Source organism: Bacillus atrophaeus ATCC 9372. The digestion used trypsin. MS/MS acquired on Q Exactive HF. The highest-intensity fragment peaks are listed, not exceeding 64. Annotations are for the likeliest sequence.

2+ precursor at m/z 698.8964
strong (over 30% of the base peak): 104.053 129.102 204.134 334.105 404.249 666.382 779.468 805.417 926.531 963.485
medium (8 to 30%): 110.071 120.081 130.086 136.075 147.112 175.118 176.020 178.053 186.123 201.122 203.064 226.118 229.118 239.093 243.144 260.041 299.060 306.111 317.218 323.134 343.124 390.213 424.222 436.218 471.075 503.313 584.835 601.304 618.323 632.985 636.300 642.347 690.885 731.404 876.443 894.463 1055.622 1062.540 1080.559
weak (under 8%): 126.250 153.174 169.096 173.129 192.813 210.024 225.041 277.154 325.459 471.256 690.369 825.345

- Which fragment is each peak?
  {"imm F": 120.081, "y1-H2O": 129.102, "y1-NH3": 130.086, "imm Y": 136.075, "y1": 147.112, "y2-H2O": 186.123, "a2": 201.122, "y2": 204.134, "b2": 229.118, "int(NK)": 243.144, "int(IY)": 277.154, "y3": 317.218, "int(NKF)": 390.213, "y4": 404.249, "int(FIY)": 424.222, "b4": 471.256, "y5": 503.313, "y10^2": 584.835, "b5-NH3": 601.304, "b5": 618.323, "y11^2": 642.347, "y6": 666.382, "precursor-NH3^2": 690.369, "b6": 731.404, "y7": 779.468, "b7": 894.463, "y8": 926.531, "b9": 1080.559}

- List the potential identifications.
  * LDNKFIYVSLGK: confident, 99%